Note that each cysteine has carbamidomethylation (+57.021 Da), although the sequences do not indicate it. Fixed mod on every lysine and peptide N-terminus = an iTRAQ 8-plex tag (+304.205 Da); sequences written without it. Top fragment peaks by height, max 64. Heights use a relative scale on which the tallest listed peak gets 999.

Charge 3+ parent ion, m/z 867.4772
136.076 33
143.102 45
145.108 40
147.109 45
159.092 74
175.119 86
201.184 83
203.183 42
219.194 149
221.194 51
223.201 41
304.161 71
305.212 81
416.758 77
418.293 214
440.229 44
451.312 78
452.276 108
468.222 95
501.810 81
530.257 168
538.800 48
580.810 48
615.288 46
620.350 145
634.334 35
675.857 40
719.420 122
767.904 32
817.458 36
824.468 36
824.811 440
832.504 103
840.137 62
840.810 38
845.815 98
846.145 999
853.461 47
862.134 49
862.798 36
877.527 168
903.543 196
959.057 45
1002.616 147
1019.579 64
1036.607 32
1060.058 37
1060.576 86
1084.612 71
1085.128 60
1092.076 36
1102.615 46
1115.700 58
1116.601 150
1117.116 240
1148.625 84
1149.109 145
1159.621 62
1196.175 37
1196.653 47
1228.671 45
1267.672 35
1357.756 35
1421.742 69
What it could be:
- LSDVLAVLAM(+15.99)TM(+15.99)GKPEER (0.99)
Mods: oxidation on M10 and oxidation on M12
Error: -3.0 ppm
Intensity explained: 46%
Cleavages seen: 13 of 17
Protein match: RPN1 N-terminal domain-containing protein (PTTT1_LOCUS24838, A0A8J9T446)
Residues: 114-131
Organism: Phaeodactylum tricornutum
Matched peaks: 175.12 -> y1, 304.16 -> y2, 305.21 -> intact tag, 418.29 -> b1, 530.26 -> y4, 620.35 -> b3, 634.33 -> y8^2, 719.42 -> b4, 832.50 -> b5, 846.15 -> p-64^3, 903.54 -> b6, 1002.62 -> b7, 1019.58 -> y6, 1084.61 -> b15^2, 1092.08 -> y17^2, 1102.62 -> y7-64, 1115.70 -> b8, 1148.63 -> y7-18, 1267.67 -> y8, 1421.74 -> y10-64

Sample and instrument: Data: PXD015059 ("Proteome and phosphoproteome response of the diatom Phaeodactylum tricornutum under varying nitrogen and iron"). Organism(s): Phaeodactylum tricornutum. Experimental condition: material: cells. enzyme=trypsin. Instrument used: LTQ Orbitrap Velos.